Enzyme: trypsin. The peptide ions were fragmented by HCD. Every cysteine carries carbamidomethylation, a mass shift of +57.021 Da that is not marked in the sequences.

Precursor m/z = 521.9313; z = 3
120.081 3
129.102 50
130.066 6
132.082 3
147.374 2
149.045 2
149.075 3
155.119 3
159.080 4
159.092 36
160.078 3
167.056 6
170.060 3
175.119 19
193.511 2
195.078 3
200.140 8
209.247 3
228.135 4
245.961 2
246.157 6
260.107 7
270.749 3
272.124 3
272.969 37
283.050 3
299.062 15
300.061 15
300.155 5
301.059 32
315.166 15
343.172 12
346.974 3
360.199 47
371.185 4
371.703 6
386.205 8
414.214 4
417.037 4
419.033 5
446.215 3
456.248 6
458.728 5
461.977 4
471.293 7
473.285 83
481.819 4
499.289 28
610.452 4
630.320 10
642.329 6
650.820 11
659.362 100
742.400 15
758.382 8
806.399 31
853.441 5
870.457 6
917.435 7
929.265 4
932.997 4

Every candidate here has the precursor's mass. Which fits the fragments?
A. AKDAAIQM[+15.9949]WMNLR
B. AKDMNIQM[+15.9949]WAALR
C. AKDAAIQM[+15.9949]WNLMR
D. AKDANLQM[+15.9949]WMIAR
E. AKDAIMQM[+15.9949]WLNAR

Selected: E, AKDAIMQM[+15.9949]WLNAR. Matched b and y fragment ions: 4 for A, 4 for B, 4 for C, 5 for D and 11 for E.

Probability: 0.99
Matched peaks:
m/z 175.12: y1
m/z 246.16: y2
m/z 360.20: y3
m/z 473.29: y4
m/z 659.36: y5
m/z 806.40: y6
m/z 200.14: b2
m/z 315.17: b3
m/z 386.21: b4
m/z 499.29: b5
m/z 758.38: b7
m/z 343.17: y3-NH3
m/z 742.40: y6-CH4SO
m/z 870.46: y7-CH4SO
m/z 917.44: y7-NH3
m/z 371.19: b7-NH3 2+
m/z 650.82: b11-H2O 2+
m/z 471.29: a5
m/z 228.14: LN internal
m/z 260.11: MQ internal
m/z 300.16: DAI internal
m/z 414.21: WLN internal
m/z 159.09: W immonium